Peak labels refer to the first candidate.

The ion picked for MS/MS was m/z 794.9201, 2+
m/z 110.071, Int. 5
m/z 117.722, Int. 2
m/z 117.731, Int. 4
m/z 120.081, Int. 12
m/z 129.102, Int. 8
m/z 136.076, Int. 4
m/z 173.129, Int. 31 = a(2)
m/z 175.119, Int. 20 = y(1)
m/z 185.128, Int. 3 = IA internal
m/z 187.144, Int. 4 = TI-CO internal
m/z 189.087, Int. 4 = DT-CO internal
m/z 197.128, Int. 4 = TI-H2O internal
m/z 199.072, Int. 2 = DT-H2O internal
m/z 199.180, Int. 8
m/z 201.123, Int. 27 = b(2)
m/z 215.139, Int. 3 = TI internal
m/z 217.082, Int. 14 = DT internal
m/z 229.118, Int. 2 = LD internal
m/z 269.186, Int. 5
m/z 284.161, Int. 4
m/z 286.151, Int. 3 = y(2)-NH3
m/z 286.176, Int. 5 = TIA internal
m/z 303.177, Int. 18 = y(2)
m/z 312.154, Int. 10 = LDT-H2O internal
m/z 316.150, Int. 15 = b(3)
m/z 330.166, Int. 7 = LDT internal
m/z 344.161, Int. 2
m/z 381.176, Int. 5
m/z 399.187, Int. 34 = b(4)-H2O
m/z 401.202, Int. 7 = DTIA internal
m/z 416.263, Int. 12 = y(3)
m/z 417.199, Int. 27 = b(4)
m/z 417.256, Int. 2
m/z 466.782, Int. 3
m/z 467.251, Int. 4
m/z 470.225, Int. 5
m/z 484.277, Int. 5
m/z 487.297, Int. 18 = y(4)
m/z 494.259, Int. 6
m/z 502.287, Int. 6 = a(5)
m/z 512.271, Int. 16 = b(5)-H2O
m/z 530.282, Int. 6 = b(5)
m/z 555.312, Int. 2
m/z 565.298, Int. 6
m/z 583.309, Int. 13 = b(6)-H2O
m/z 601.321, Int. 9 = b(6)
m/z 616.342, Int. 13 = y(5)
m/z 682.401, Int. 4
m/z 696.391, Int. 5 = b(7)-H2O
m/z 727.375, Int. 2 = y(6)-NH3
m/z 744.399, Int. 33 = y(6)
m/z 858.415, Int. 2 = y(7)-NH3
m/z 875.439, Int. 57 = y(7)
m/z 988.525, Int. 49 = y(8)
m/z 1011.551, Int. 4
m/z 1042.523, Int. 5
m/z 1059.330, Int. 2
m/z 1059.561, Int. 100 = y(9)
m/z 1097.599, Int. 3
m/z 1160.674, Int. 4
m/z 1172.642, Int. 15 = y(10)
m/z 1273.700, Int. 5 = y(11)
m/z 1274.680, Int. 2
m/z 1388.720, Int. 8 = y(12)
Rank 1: SLDTIALMQEAIQR
Confidence: 99%
Modified residues: none; Theoretical neutral mass: 1587.8290 Da; Precursor mass error: -2.1 ppm; Intensity explained: 84%; Cleavages seen: 12 of 13; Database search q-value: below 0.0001; Residues the ladder does not order: S1-L2

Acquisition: This sample is of Nematostella vectensis origin. The protease here was trypsin. Spectra from Q Exactive, fragmentation method HCD.